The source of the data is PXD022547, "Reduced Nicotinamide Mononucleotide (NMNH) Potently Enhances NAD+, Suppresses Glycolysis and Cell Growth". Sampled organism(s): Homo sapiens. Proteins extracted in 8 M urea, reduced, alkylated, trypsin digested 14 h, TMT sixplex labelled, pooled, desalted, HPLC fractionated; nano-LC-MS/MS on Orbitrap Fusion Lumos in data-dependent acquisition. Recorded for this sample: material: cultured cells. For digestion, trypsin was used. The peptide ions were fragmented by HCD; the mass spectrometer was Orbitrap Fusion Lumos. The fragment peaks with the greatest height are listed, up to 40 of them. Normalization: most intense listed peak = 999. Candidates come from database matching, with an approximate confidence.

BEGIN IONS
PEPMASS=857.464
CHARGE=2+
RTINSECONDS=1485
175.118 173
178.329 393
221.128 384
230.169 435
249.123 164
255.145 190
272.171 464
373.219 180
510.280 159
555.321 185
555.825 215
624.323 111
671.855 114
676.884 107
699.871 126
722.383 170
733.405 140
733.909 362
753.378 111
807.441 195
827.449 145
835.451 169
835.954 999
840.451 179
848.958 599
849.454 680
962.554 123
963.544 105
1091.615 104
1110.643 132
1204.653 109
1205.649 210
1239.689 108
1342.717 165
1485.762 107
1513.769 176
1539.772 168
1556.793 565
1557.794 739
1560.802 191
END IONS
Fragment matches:
mz,ion
849.454,prec-NH3^2 iso1
848.958,prec-NH3^2
272.171,y2
230.169,cleaved tag
221.128,a2
555.825,y7^2 iso1
255.145,y2-NH3
555.321,y7^2
373.219,y3
175.118,y1
249.123,b2
510.280,y4
733.405,y10^2
962.554,b6
624.323,y5
1204.653,b8
1091.615,y7-H2O
Top candidate: TFNLEK(+229.16)QNHTPR
Estimated confidence: confident, 99%
Alternative assignments: none close
Chemical formula: C72[13C]4H121N22[15N]O22
Monoisotopic mass: 1712.9161 Da
Backbone bonds with an ion: 8 of 11
Species: Homo sapiens
Measured neutral mass: 1712.913 Da
Order not shown by the fragments: T1-F2, N3-E5